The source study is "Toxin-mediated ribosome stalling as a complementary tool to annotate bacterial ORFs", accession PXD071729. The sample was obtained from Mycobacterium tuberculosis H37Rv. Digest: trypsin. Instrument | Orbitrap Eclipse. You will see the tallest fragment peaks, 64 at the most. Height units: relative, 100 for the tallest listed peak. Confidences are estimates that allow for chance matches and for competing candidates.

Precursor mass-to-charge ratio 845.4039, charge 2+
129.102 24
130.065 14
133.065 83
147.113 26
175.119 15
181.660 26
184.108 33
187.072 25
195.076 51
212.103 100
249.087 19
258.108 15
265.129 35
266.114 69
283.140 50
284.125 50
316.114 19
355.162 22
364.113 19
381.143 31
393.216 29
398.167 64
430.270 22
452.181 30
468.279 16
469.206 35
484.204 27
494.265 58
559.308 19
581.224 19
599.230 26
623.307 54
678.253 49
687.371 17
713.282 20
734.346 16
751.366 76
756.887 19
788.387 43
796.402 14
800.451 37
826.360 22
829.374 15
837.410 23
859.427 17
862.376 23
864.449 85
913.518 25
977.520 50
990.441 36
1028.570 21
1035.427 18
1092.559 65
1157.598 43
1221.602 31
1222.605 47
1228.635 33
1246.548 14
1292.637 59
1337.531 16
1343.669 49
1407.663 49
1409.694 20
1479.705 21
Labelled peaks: {"y1 +K": 147.113, "y3 +M[Oxidation]V": 393.216, "y4 +T": 494.265, "y5 +E": 623.307, "y6 +Q": 751.366, "y7 +L": 864.449, "y9 +DL": 1092.559, "y10 +E": 1221.602, "y11 +A": 1292.637, "y12 +D": 1407.663, "y14(2+) +PA": 788.387, "b2 +NP": 212.103, "b3 +A": 283.140, "b4 +D": 398.167, "b5 +A": 469.206, "b7 +ED": 713.282, "b8 +L": 826.360, "y1-18": 129.102, "y5-64": 559.308, "y6-64": 687.371, "y6-17": 734.346, "y7-64": 800.451, "y9-64": 1028.570, "y10-64": 1157.598, "y11-64": 1228.635, "y12-64": 1343.669, "b2-17": 195.076, "b3-18": 265.129, "b3-17": 266.114, "b4-17": 381.143, "b5-17": 452.181, "b6-17": 581.224, "b14-64": 1479.705, "a2": 184.108, "internal AD": 187.072, "internal QE": 258.108, "internal PAD": 284.125, "internal DAE": 316.114, "internal PADA": 355.162, "internal PADAE": 484.204, "internal PADAED": 599.230}
Top candidate: NPADAEDLLQETM[Oxidation]VK (confidence 0.99)
Molecular formula: C70H116N18O28S
Backbone bonds with an ion: 13 of 14
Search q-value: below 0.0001
From protein: ECF RNA polymerase sigma factor SigH (sigH, P9WGH9)
Location: 50-64
Taxon: Mycobacterium tuberculosis
Measured neutral mass: 1688.793 Da
Residues the ladder does not order: M13-V14